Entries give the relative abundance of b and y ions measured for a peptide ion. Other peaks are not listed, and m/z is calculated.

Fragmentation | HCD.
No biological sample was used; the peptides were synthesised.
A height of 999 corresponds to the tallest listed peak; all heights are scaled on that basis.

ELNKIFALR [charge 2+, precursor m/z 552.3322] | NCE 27
```
175.119 160 "y1+"
243.140 170 "b4++"
288.203 60 "y2+"
357.177 70 "b3+"
359.240 170 "y3+"
374.247 70 "y6++"
431.269 500 "y7++"
485.272 70 "b4+"
487.811 250 "y8++"
506.309 959 "y4+"
598.356 140 "b5+"
619.393 999 "y5+"
745.424 40 "b6+"
747.488 330 "y6+"
816.461 20 "b7+"
861.531 420 "y7+"
929.545 30 "b8+"
```

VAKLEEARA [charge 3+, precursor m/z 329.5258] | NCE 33
```
171.113 10 "b2+"
246.156 100 "y2+"
317.193 300 "y3+"
408.732 130 "y7++"
444.251 30 "y8++"
446.236 220 "y4+"
575.278 470 "y5+"
688.362 999 "y6+"
816.457 20 "y7+"
```

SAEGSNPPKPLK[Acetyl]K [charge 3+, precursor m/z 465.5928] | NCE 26
```
147.113 40 "y1+"
159.076 330 "b2+"
288.119 30 "b3+"
317.218 20 "y2+"
425.281 250 "y7++"
482.303 50 "y8++"
525.819 50 "y9++"
527.355 80 "y4+"
554.330 619 "y10++"
618.851 999 "y11++"
654.370 100 "y12++"
752.503 60 "y6+"
849.556 180 "y7+"
```

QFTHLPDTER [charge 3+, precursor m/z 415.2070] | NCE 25
```
175.119 90 "y1+"
203.108 10 "y3++"
257.624 30 "b4++"
304.162 80 "y2+"
309.148 629 "y5++"
365.690 60 "y6++"
405.209 370 "y3+"
434.220 100 "y7++"
484.743 190 "y8++"
514.241 110 "b4+"
520.236 310 "y4+"
558.278 60 "y9++"
617.289 999 "y5+"
627.325 20 "b5+"
730.373 110 "y6+"
```

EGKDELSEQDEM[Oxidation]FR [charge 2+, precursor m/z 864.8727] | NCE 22
```
430.193 182 "b4+"
559.236 272 "b5+"
598.265 454 "y4+"
672.320 545 "b6+"
713.292 182 "y5+"
759.352 182 "b7+"
771.841 454 "y12++"
800.351 545 "y13++"
841.351 363 "y6+"
888.395 182 "b8+"
970.393 272 "y7+"
1016.453 91 "b9+"
1057.426 999 "y8+"
1131.480 363 "b10+"
1170.510 272 "y9+"
1299.552 182 "y10+"
1414.579 272 "y11+"
```

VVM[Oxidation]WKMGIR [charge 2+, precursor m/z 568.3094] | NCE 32
```
175.119 240 "y1+"
199.144 470 "b2+"
345.224 190 "y3+"
346.180 380 "b3+"
395.723 60 "y6++"
469.241 989 "y7++"
476.265 579 "y4+"
518.775 829 "y8++"
604.360 599 "y5+"
790.439 999 "y6+"
937.475 609 "y7+"
1036.543 50 "y8+"
```

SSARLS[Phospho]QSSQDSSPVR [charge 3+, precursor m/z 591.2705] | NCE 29
```
175.071 130 "b2+"
175.119 110 "y1+"
186.124 30 "y3++"
371.240 340 "y3+"
394.698 50 "y7++"
402.210 80 "b4+"
438.215 40 "y8++"
449.195 40 "b8++"
458.272 250 "y4+"
515.294 90 "b5+"
545.304 639 "y5+"
660.331 999 "y6+"
788.390 470 "y7+"
810.351 50 "b7+"
875.422 200 "y8+"
897.383 30 "b8+"
962.454 50 "y9+"
```

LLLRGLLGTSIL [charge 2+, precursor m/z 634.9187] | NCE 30
```
132.102 120 "y1+"
227.175 140 "b2+"
245.186 310 "y2+"
332.218 40 "y3+"
390.279 50 "b7++"
418.789 60 "b8++"
469.313 60 "b9++"
496.361 60 "b4+"
512.829 60 "b10++"
553.382 30 "b5+"
603.371 30 "y6+"
666.466 200 "b6+"
779.550 400 "b7+"
836.572 160 "b8+"
929.578 20 "y9+"
937.619 250 "b9+"
1024.651 999 "b10+"
1042.662 80 "y10+"
1137.735 180 "b11+"
```

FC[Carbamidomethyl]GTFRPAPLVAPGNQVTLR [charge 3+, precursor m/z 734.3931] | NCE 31
```
175.119 130 "y1+"
288.203 30 "y2+"
308.106 100 "b2+"
365.714 10 "y6++"
389.251 50 "y3+"
433.703 30 "b7++"
442.751 599 "y8++"
469.221 80 "b8++"
478.270 110 "y9++"
488.319 60 "y4+"
517.747 170 "b9++"
574.289 170 "b10++"
616.378 40 "y5+"
623.824 80 "b11++"
659.342 20 "b12++"
730.421 70 "y6+"
769.345 40 "b6+"
787.442 220 "y7+"
884.495 999 "y8+"
919.026 20 "y17++"
937.435 120 "b8+"
947.536 250 "y18++"
955.532 250 "y9+"
1027.552 70 "y19++"
1054.600 100 "y10+"
1147.572 220 "b10+"
1246.640 110 "b11+"
1317.677 170 "b12+"
```